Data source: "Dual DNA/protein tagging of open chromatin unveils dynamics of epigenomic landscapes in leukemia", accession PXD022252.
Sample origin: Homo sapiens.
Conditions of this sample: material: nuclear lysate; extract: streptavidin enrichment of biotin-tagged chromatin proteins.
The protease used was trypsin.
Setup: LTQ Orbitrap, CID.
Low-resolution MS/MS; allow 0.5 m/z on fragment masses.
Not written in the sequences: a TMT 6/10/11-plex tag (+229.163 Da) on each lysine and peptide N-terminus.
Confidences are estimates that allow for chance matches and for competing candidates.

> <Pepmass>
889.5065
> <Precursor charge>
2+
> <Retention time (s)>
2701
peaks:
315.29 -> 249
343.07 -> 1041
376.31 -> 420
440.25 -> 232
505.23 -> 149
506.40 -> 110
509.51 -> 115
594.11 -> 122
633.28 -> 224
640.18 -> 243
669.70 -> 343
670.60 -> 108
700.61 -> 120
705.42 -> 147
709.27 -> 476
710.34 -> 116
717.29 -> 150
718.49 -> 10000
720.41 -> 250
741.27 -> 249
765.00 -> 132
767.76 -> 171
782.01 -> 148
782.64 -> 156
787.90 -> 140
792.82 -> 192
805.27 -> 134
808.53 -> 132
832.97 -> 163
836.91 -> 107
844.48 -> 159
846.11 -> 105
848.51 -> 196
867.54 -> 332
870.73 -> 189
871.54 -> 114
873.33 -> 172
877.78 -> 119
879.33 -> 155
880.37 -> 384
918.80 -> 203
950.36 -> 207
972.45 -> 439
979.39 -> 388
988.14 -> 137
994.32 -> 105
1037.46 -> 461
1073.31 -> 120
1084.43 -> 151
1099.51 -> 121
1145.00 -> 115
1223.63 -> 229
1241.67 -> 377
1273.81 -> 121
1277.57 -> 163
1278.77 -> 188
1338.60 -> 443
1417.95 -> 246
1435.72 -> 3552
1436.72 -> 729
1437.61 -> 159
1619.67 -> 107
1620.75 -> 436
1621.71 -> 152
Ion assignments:
m/z 376.31: y_1
m/z 950.36: y_7
m/z 1037.46: y_8
m/z 1241.67: y_10
m/z 1338.60: y_11
m/z 669.70: y_11++
m/z 1435.72: y_12
m/z 718.49: y_12++
m/z 343.07: b_1
m/z 440.25: b_2
m/z 741.27: b_5
m/z 1223.63: y_10-H2O
m/z 709.27: y_12-H2O++
m/z 315.29: a_1
m/z 880.37: prec-H2O++
m/z 1436.72: y_12 iso1
Candidates, best first: {"LPPGFSASSTVEK": 0.99}
PTMs: only the fixed ones
Calculated mass: 1777.0027 Da
Matched intensity: 70%
Bonds covered: 6 of 12
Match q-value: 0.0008